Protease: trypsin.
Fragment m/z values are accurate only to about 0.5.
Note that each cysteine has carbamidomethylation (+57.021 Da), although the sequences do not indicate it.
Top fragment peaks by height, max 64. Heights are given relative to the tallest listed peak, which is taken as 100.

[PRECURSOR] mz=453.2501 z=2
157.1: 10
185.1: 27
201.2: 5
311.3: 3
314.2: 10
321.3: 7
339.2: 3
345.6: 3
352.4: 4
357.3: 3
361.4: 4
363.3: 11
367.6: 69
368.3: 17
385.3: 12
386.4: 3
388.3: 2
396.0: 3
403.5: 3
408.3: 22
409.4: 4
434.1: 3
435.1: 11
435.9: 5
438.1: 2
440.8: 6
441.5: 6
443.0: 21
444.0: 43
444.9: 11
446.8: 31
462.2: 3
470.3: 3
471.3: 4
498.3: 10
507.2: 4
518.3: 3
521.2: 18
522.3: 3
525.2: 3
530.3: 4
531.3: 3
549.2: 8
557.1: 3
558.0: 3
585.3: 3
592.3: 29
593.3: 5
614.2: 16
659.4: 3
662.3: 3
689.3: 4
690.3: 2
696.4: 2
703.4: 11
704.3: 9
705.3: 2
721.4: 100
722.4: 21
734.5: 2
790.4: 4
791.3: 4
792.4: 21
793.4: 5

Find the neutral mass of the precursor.
First m/z − 1.00728, then × 2: 904.486 Da.

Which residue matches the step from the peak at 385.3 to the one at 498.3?
Observed 113.0, residue mass 113.1, matched to leucine or isoleucine (L/I).

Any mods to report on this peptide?
None to report.

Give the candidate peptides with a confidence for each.
IAEAISSSK
ID confidence: 99%
Could also be: nothing close

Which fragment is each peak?
- a2, 157.1
- b2, 185.1
- b3, 314.2
- b4, 385.3
- b4+i, 386.4
- y4, 408.3
- y4+i, 409.4
- precursor-H2O(2+), 444.0
- a5, 470.3
- b5, 498.3
- y5, 521.2
- y5+i, 522.3
- b6, 585.3
- y6, 592.3
- y6+i, 593.3
- y7-H2O, 703.4
- y7, 721.4
- y7+i, 722.4
- y8, 792.4
- y8+i, 793.4

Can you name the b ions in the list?
b2, b3, b4, b5 and b6.

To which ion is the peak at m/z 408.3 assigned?
The identity of the m/z 408.3 peak is y4: the last 4 residues (SSSK), charge 1+.

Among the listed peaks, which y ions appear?
y4, y5, y6, y7 and y8.